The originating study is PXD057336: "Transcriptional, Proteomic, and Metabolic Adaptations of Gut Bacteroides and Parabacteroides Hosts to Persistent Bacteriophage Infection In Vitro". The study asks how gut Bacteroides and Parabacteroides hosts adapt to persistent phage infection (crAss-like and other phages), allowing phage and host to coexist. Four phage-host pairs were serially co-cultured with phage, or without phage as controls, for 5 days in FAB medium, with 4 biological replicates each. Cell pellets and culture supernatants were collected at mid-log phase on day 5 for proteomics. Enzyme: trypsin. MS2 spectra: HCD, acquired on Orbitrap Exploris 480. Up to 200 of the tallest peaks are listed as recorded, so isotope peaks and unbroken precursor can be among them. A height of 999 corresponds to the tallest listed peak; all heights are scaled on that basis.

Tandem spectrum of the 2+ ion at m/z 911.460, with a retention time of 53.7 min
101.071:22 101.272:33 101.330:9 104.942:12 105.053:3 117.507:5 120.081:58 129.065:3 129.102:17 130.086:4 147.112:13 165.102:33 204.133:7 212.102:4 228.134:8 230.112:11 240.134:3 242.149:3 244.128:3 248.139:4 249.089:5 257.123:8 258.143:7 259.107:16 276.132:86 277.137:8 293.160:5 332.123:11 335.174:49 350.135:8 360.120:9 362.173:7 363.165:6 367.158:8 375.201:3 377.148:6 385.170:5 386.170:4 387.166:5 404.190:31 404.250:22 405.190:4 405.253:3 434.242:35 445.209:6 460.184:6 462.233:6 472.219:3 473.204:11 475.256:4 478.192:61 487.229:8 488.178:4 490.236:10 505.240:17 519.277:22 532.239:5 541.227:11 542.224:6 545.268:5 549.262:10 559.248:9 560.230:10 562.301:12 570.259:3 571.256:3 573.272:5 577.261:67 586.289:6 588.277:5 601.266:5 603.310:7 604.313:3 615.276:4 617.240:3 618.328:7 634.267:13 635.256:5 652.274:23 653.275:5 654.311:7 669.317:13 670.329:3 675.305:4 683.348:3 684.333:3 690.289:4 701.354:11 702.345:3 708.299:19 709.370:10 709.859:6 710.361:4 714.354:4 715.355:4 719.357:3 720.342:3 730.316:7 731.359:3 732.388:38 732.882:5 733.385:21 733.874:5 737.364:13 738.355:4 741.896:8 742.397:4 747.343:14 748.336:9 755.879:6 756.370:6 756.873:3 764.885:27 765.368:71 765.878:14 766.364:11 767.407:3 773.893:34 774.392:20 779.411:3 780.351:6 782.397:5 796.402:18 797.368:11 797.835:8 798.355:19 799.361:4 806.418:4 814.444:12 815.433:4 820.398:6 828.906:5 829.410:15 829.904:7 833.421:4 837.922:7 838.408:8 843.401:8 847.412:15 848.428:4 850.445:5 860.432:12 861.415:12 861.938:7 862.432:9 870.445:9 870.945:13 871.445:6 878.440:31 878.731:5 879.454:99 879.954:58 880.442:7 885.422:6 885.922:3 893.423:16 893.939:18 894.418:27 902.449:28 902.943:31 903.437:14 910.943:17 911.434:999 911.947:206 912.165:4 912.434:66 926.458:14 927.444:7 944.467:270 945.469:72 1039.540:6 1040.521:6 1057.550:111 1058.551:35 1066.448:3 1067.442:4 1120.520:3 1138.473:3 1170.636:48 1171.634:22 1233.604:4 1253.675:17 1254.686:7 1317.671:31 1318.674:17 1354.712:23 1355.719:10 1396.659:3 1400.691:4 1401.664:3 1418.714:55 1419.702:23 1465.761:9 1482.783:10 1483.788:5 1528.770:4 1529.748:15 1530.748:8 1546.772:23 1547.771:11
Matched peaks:
- 147.112: y1
- 404.250: y3
- 519.277: y4
- 732.388: y6
- 847.412: y7
- 944.467: y8
- 1057.550: y9
- 1170.636: y10
- 1317.671: y11
- 1418.714: y12
- 709.859: y12²⁺
- 837.922: y14²⁺
- 276.132: b2
- 404.190: b3
- 505.240: b4
- 652.274: b5
- 765.368: b6
- 878.440: b7
- 1546.772: b13
- 773.893: b13²⁺
- 838.408: b14²⁺
- 129.102: y1-H2O
- 130.086: y1-NH3
- 258.143: y2-H2O
- 829.410: y7-H2O
- 926.458: y8-H2O
- 927.444: y8-NH3
- 1039.540: y9-H2O
- 1040.521: y9-NH3
- 1253.675: y11-CH4SO
- 1354.712: y12-CH4SO
- 1400.691: y12-H2O
- 701.354: y12-NH3²⁺
- 1482.783: y13-CH4SO
- 828.906: y14-H2O²⁺
- 259.107: b2-NH3
- 387.166: b3-NH3
- 487.229: b4-H2O
- 588.277: b5-CH4SO
- 634.267: b5-H2O
- 635.256: b5-NH3
- 747.343: b6-H2O
- 748.336: b6-NH3
- 814.444: b7-CH4SO
- 860.432: b7-H2O
- 861.415: b7-NH3
- 1529.748: b13-NH3
- 764.885: b13-H2O²⁺
- 248.139: a2
- 737.364: a6
- 850.445: a7
- 879.454: precursor-CH4SO²⁺
- 902.449: precursor-H2O²⁺
- 212.102: int. QT-H2O
- 230.112: int. QT
- 244.128: int. DK
- 249.089: int. TM[Oxidation]
- 257.123: int. QQ
- 362.173: int. TM[Oxidation]I
- 377.148: int. QTM[Oxidation]
- 475.256: int. TM[Oxidation]IL
- 490.236: int. QTM[Oxidation]I
- 541.227: int. PDNVD
- 669.317: int. PDNVDK
- 101.071: Q immonium
- 120.081: F immonium
- 277.137: b2 13C
- 405.190: b3 13C
- 405.253: y3 13C
- 653.275: b5 13C
- 710.361: y12²⁺ 13C
- 733.385: y6 13C
- 774.392: b13²⁺ 13C
- 879.954: precursor-CH4SO²⁺ 13C
- 902.943: precursor-H2O²⁺ 13C
- 903.437: precursor-H2O²⁺ 13C2
- 945.469: y8 13C
- 1058.551: y9 13C
- 1171.634: y10 13C
- 1254.686: y11-CH4SO 13C
- 1318.674: y11 13C
- 1355.719: y12-CH4SO 13C
- 1483.788: y13-CH4SO 13C
- 1530.748: b13-NH3 13C
- 1547.771: b13 13C
Ranking:
#1 FQQTM[Oxidation]ILPDNVDKEK (confident, 99%)
Modified residues: oxidation on M5
Theoretical neutral mass: 1820.8979 Da
Matched intensity: 46%
Cleavages seen: 13 of 14
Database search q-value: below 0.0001
Measured neutral mass: 1820.905 Da